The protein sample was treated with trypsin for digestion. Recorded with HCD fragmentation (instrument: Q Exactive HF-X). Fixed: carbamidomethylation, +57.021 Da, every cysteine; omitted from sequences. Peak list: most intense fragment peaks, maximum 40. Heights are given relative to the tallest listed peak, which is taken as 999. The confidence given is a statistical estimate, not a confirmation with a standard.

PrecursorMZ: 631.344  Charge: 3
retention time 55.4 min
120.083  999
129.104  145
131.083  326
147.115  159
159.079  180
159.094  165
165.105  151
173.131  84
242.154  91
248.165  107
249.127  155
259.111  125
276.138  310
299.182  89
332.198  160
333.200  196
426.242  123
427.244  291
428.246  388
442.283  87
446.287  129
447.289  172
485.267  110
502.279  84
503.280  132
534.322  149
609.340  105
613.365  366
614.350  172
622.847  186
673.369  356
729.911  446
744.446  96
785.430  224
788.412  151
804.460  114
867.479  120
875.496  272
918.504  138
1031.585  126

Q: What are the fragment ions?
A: 120.083 is F immonium, 729.911 is y13(2+), 673.369 is y12(2+), 131.083 is a2, 276.138 is int FQ, 785.430 is y14-NH3(2+), 159.079 is b2, 159.094 is W immonium, 147.115 is y1, 129.104 is y1-H2O, 918.504 is y8, 1031.585 is y9, 867.479 is y15(2+), 248.165 is y2, 609.340 is y10(2+), 242.154 is int QL

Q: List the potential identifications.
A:
- SAFQLGAWLDKEGQLTK (0.99)

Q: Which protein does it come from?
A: Sucrose-6-phosphate hydrolase (CKN69_04530, A0A5F0MG11, Carnobacterium divergens), residues 134 to 150.